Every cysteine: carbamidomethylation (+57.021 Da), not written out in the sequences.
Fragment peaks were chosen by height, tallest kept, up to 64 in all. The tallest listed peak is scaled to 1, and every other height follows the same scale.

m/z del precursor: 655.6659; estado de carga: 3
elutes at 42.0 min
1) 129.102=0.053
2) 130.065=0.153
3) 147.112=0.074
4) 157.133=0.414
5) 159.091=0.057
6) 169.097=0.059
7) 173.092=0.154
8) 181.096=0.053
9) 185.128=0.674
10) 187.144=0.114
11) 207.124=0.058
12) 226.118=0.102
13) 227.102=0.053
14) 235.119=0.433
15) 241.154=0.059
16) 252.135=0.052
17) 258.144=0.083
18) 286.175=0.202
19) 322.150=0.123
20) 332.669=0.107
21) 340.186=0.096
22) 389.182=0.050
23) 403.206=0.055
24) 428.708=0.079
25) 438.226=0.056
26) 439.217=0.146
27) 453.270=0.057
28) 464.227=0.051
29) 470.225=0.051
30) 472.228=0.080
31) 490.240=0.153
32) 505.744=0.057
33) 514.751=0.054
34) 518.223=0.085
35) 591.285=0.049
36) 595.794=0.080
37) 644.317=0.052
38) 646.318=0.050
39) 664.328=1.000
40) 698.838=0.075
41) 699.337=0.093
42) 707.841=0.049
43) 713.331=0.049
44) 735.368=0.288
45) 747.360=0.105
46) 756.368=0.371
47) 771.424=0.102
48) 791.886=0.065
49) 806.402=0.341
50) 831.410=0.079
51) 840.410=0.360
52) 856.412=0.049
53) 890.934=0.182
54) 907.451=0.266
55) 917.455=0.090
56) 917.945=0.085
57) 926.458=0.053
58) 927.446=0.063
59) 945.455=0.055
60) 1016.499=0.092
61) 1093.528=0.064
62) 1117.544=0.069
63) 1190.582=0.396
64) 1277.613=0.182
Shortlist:
1. IATPAPHSPWTAAPQYQ[Deamidated]K (prob. 95%)
2. IATPAPHSPWTAAPQ[Deamidated]YQK (prob. 5%)
These differ only in where the modification sits.
Molecular formula: C91H133N23O26; Calculated monoisotopic mass: 1963.9792 Da; Intensity explained: 81%; Cleavages seen: 15 of 17; Neutral mass: 1963.976 Da; Order not shown by the fragments: P14-Q15, Y16-Q17
Peak identities, taking the likeliest candidate: 147.112 = y1, 439.217 = y3, 664.328 = y5, 332.669 = y5^2+, 735.368 = y6, 806.402 = y7, 907.451 = y8, 1093.528 = y9, 1190.582 = y10, 595.794 = y10^2+, 1277.613 = y11, 707.841 = y12^2+, 756.368 = y13^2+, 791.886 = y14^2+, 840.410 = y15^2+, 890.934 = y16^2+, 926.458 = y17^2+, 185.128 = b2, 286.175 = b3, 129.102 = y1-H2O, 258.144 = y2-H2O, 698.838 = y12-H2O^2+, 747.360 = y13-H2O^2+, 831.410 = y15-H2O^2+, 917.455 = y17-H2O^2+, 917.945 = y17-NH3^2+, 157.133 = a2, 169.097 = internal PA, 173.092 = internal AT, 207.124 = internal PH-CO, 226.118 = internal PQ, 235.119 = internal PH, 322.150 = internal PHS, 389.182 = internal PQY, 403.206 = internal PAPH, 490.240 = internal PAPHS, 518.223 = internal PQYQ[Deamidated], 159.091 = Imm-W, 699.337 = y12-H2O^2+ M+1

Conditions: In terms of species, the sample is from Homo sapiens. MS/MS fragmentation: HCD.